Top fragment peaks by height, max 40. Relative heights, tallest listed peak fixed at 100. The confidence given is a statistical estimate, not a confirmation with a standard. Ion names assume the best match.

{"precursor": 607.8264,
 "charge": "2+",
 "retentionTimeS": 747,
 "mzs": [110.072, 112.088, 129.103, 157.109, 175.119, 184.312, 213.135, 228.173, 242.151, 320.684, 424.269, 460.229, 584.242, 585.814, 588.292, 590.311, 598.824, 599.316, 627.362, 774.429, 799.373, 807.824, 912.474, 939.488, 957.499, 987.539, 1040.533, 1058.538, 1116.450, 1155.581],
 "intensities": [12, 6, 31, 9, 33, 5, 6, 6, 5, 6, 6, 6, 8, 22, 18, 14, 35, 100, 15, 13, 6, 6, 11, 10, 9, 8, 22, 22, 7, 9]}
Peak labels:
| m/z | ion |
|---|---|
| 175.119 | y1+ |
| 627.362 | y5+ |
| 957.499 | y7+ |
| 1058.538 | y8+ |
| 460.229 | b3+ |
| 588.292 | b4+ |
| 799.373 | b6+ |
| 912.474 | b7+ |
| 1040.533 | b8+ |
| 157.109 | y1-H2O+ |
| 598.824 | p-H2O++ |
| 599.316 | p-NH3++ |
| 242.151 | internal LQ |
| 112.088 | immonium R-NH3 |
Ranked matches:
  RTW[Oxidation]QPNLQR 90%
Precursor mass error: +5.5 ppm; Backbone bonds with an ion: 7 of 8; Order not fixed by the main ion series: P5-N6

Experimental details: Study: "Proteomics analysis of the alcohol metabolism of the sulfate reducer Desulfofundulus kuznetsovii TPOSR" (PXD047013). The biological source of the sample is Desulfofundulus sp. TPOSR. Digestion: trypsin. Setup: Orbitrap Exploris 480, HCD.